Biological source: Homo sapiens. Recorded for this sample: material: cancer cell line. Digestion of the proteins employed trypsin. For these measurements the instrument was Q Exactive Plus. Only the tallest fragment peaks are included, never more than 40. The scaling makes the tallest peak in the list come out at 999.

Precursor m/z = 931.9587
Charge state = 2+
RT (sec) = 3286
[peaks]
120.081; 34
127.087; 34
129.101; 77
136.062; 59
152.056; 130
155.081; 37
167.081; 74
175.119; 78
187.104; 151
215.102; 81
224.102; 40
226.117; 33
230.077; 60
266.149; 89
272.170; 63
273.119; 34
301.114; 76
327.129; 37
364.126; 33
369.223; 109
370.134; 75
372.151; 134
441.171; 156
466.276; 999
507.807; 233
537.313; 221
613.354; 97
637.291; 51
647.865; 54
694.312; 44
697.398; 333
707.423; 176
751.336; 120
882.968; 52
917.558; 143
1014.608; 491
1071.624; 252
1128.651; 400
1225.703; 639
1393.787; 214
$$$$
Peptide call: GGDAAVS(ph)PGGPPLGLAPPPR
Assignment confidence: 99%
Molecular formula: C79H128N23O27P | Theoretical neutral mass: 1861.9088 Da | Source protein: Hypermethylated in cancer 1 protein (HIC1, Q14526) | Location: 360-379 | Taxon: Homo sapiens | Observed mass: 1861.903 Da | Order not fixed by the main ion series: G1-D3, V6-S7, P12-L13, G14-L15
Identified fragments: 127.09: internal-PG-CO, 155.08: internal-PG, 175.12: y1+, 230.08: b3+, 266.15: internal-APP, 272.17: y2+, 273.12: a4+, 301.11: b4+, 364.13: internal-VS(ph)P, 369.22: y3+, 372.15: b5+, 466.28: y4+, 507.81: y10++, 537.31: y5+, 613.35: y13++, 637.29: b8-H3PO4+, 647.87: y14-H3PO4++, 694.31: b9-H3PO4+, 697.40: y15-H3PO4++, 707.42: y7+, 751.34: b10-H3PO4+, 882.97: precursor-H3PO4++, 917.56: y9+, 1014.61: y10+, 1071.62: y11+, 1128.65: y12+, 1225.70: y13+, 1393.79: y15-H3PO4+